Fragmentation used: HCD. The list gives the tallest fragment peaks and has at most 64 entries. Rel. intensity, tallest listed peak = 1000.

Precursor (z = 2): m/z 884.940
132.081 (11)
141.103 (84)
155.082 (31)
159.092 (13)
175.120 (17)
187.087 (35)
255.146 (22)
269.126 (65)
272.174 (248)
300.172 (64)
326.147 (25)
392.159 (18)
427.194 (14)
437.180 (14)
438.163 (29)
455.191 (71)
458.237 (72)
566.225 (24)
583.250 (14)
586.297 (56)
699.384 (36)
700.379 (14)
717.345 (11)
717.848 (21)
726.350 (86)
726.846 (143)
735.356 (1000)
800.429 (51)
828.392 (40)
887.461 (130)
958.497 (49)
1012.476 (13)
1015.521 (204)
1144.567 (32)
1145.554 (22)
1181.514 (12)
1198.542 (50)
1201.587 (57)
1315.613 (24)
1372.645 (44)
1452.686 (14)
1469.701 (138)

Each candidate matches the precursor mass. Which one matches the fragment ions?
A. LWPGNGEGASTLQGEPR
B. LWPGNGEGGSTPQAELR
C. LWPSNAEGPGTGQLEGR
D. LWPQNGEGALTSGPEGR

Answer: A
Matched b and y fragment ions: 16 for A, 11 for B, 7 for C and 8 for D.

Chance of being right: 99%
Matched peaks:
175.120 → y1
272.174 → y2
458.237 → y4
586.297 → y5
699.384 → y6
800.429 → y7
887.461 → y8
958.497 → y9
1015.521 → y10
1144.567 → y11
1201.587 → y12
1372.645 → y14
1469.701 → y15
735.356 → y15 2+
828.392 → y16 2+
300.172 → b2
255.146 → y2-NH3
1452.686 → y15-NH3
726.350 → y15-H2O 2+
726.846 → y15-NH3 2+
155.082 → int(PG)
269.126 → int(PGN)
326.147 → int(PGNG)
455.191 → int(PGNGE)
159.092 → W immonium